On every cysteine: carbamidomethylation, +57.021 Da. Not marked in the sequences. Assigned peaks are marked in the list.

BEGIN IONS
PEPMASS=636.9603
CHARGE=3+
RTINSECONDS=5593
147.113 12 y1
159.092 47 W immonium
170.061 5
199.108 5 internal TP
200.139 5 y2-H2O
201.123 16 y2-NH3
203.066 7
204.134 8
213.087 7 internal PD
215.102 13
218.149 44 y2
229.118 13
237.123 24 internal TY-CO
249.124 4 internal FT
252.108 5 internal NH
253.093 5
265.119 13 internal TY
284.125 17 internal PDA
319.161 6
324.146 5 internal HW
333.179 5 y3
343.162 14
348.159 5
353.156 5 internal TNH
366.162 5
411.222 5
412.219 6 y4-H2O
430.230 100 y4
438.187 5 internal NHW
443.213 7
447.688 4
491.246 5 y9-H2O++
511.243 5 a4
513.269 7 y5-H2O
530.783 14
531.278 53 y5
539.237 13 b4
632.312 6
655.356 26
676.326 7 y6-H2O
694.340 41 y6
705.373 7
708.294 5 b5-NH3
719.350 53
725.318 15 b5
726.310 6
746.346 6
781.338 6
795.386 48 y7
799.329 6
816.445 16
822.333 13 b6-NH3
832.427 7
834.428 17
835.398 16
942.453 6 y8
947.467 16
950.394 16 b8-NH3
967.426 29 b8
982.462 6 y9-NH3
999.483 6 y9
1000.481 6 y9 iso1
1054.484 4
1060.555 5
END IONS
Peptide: WTNHWNAGFTYTPDAK 0.99
Source protein: Transporter (B9G79_17010, A0A1Z3NCI3) | Residues the ladder does not order: W1-H4, N6-A7

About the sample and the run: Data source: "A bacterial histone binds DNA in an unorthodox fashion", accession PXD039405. Digested with trypsin. Precursor fragmentation: HCD.